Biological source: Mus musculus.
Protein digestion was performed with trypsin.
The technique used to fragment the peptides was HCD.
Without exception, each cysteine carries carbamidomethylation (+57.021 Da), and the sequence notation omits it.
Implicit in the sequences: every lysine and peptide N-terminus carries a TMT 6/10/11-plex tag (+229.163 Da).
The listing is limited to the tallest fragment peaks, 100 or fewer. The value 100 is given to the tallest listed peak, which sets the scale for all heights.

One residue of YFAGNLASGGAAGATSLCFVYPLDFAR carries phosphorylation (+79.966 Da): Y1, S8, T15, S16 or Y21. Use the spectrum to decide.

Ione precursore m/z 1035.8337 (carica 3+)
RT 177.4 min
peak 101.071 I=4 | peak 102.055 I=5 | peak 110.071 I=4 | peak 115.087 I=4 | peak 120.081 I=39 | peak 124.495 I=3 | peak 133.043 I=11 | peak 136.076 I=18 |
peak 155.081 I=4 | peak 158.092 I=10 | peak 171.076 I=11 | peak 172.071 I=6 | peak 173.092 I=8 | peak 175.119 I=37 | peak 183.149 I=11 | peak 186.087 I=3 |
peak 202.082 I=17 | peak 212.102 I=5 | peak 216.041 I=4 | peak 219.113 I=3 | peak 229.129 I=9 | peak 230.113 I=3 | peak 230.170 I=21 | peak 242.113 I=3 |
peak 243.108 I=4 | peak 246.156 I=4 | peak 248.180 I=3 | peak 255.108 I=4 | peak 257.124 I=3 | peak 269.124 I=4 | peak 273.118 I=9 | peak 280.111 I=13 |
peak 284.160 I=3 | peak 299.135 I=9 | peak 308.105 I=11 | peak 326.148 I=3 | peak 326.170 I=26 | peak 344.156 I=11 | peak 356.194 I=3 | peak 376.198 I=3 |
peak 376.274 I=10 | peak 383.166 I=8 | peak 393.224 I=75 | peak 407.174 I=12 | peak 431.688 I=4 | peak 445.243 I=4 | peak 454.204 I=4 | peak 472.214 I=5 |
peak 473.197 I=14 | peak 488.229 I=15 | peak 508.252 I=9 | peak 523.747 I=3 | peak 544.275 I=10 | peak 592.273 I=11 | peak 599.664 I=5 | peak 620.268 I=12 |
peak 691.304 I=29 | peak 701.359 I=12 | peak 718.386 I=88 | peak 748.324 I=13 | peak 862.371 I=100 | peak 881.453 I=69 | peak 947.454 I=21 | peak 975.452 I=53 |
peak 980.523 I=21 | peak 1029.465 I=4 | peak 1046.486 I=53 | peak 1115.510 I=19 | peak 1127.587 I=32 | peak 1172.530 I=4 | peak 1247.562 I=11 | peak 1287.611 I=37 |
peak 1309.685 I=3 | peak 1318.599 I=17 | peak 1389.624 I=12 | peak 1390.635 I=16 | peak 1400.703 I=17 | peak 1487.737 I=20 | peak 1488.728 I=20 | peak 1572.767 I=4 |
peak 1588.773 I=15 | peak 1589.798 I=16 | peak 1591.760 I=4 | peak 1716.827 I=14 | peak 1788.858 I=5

b5 at 862.371, b6 at 975.452 and b7 at 1046.486 can be explained by Y1 but not by S8. Evidence: b5 at 862.371, b6 at 975.452 and b7 at 1046.486. Fits Y1. Does not fit T15. For b5 at 862.371, b6 at 975.452 and b7 at 1046.486, Y1 gives a match and placement on S16 gives none. The modification is placed on Y1, which gives Y(ph)FAGNLASGGAAGATSLCFVYPLDFAR.

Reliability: 99%
Peak identities: 175.119: y1 +R, 246.156: y2 +A, 393.224: y3 +F, 508.252: y4 +D, 718.386: y6 +PL, 881.453: y7 +Y, 980.523: y8 +V, 1127.587: y9 +F, 1287.611: y10 +C, 1400.703: y11 +L, 1487.737: y12 +S, 1588.773: y13 +T, 1716.827: y15 +GA, 473.197: b1 +Y(ph), 620.268: b2 +F, 691.304: b3 +A, 748.324: b4 +G, 862.371: b5 +N, 975.452: b6 +L, 1046.486: b7 +A, 1247.562: b10 +SGG, 1318.599: b11 +A, 1389.624: b12 +A, 158.092: y1-17, 229.129: y2-17, 376.198: y3-17, 701.359: y6-17, 1029.465: b7-17, 1115.510: b8-18, 1172.530: b9-18, 592.273: a2, 947.454: a6, 155.081: int(AT-18), 172.071: int(GN), 173.092: int(AT), 186.087: int(GGA), 202.082: int(SGG), 212.102: int(GAT-18), 219.113: int(FA), 230.113: int(GAT), 243.108: int(AGN), 257.124: int(GGAA), 273.118: int(ASGG), 280.111: int(CF-28), 308.105: int(CF), 326.170: int(PLD), 356.194: int(AGNL), 407.174: int(CFV), 544.275: int(PLDFA), 120.081: immonium F, 133.043: immonium C(cam), 136.076: immonium Y, 216.041: immonium Y(ph), 230.170: whole tag, 1390.635: b12 iso1, 1488.728: y12 iso1